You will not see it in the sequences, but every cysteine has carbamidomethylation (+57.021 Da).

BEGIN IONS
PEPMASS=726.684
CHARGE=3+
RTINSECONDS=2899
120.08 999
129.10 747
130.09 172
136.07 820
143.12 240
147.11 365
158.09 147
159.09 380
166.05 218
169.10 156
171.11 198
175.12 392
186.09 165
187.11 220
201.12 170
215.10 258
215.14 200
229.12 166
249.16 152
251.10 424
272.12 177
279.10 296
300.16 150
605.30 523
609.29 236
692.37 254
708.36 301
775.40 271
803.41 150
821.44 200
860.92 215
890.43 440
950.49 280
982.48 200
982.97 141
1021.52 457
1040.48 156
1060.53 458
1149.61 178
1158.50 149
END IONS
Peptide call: VDGWDNAEAAKAEIVASFER
Posterior probability: 0.99
Cleavages seen: 11 of 19
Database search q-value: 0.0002
Measured neutral mass: 2177.030 Da
Residues whose order the peaks leave open: V1-D2, N6-A10, A16-E19
Identified fragments:
- imm F, 120.08
- int VA-CO, 143.12
- y1-NH3, 158.09
- imm W, 159.09
- int VA, 171.11
- y1, 175.12
- int NA, 186.09
- a2, 187.11
- b2, 215.10
- b3, 272.12
- y5, 609.29
- y6, 708.36
- y15^2, 803.41
- y7, 821.44
- y16^2, 860.92
- y8, 950.49
- y9, 1021.52
- y10, 1149.61

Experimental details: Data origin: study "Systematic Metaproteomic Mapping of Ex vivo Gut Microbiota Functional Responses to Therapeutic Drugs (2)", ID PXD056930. Recorded for this sample: organism: human gut metagenome; material: feces (ex vivo cultured gut microbiota). Protein digestion was performed with trypsin. Mass spectrometer Orbitrap Exploris 480, fragmentation HCD.